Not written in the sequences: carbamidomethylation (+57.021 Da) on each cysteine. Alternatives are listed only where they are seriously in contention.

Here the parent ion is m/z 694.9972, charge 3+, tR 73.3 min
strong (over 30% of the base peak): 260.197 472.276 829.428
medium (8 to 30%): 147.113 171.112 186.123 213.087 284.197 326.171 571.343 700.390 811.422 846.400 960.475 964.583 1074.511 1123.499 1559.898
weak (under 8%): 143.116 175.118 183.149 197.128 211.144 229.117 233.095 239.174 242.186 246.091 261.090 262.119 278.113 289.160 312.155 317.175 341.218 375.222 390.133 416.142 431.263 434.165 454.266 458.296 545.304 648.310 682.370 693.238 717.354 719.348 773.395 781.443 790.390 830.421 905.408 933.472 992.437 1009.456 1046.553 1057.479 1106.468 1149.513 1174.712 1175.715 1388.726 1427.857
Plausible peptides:
1. VALFNGDEYNMEEVPDLK, probability 99%
Modified residues: none
Mass error: +3.9 ppm
Protein's organism: Sordaria macrospora
Neutral mass: 2081.970 Da
Residues whose order the peaks leave open: V1-A2, G6-D7
Annotated peaks: a_2 (143.116); y_1 (147.113); b_2 (171.112); int(VP) (197.128); int(PD) (213.087); int(EV) (229.117); int(ME-CO) (233.095); y_2-H2O (242.186); int(NM) (246.091); y_2 (260.197); int(ME) (261.090); int(FN) (262.119); int(YN) (278.113); b_3 (284.197); int(VPD) (312.155); int(EVP) (326.171); y_3 (375.222); int(MEE) (390.133); int(NGDE) (416.142); b_4 (431.263); int(FNGD) (434.165); y_4-H2O (454.266); y_4 (472.276); b_5 (545.304); y_5 (571.343); y_6-H2O (682.370); y_6 (700.390); b_7 (717.354); y_7-H2O (811.422); y_7 (829.428); b_8 (846.400); y_8 (960.475); b_9 (1009.456); y_9-NH3 (1057.479); y_9 (1074.511); b_10-NH3 (1106.468); b_10 (1123.499)

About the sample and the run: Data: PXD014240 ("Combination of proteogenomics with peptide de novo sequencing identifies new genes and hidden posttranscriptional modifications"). Sample origin: Sordaria macrospora. The sample: strain: R19027 (wild type); genotype: wild type; genome: PRJNA391581; material: mycelium; time: 7 days; medium: BMM liquid medium; method: trypsin digestion, pH 8. The peptides result from digestion with trypsin.